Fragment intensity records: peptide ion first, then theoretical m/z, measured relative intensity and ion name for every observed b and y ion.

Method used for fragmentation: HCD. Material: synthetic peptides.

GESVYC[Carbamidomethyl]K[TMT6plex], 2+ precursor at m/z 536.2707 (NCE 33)
187.071	17	b2
274.103	23	b3
373.172	4	b4
376.276	31	y1
536.306	100	y2
699.370	81	y3
798.438	4	y4
885.470	4	y5

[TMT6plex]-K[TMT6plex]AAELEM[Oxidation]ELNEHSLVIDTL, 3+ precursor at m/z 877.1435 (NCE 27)
132.102	8	y1
233.150	50	y2
348.177	17	y3
429.776	25	b4(2+)
461.261	17	y4
486.318	25	b5(2+)
550.839	50	b6(2+)
560.329	8	y5
587.428	8	b1
688.878	33	b8(2+)
745.420	42	b9(2+)
802.442	42	b10(2+)
866.963	75	b11(2+)
935.493	50	b12(2+)
979.009	33	b13(2+)
1026.547	25	y9
1035.551	33	b14(2+)
1085.085	100	b15(2+)
1141.627	50	b16(2+)
1199.140	33	b17(2+)

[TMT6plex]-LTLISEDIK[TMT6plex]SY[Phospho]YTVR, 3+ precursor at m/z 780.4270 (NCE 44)
175.119	100	y1
274.187	16	y2
343.254	76	b1
375.235	10	y3
444.302	65	b2
538.298	8	y4
557.386	66	b3
613.313	6	y7(2+)
669.855	17	y8(2+)
670.470	30	b4
727.368	2	y9(2+)
736.460	11	b9(2+)
757.502	10	b5
779.976	7	b10(2+)
781.328	4	y5
835.405	3	y11(2+)
868.360	10	y6
886.545	5	b6
1001.572	25	b7
1114.656	2	b8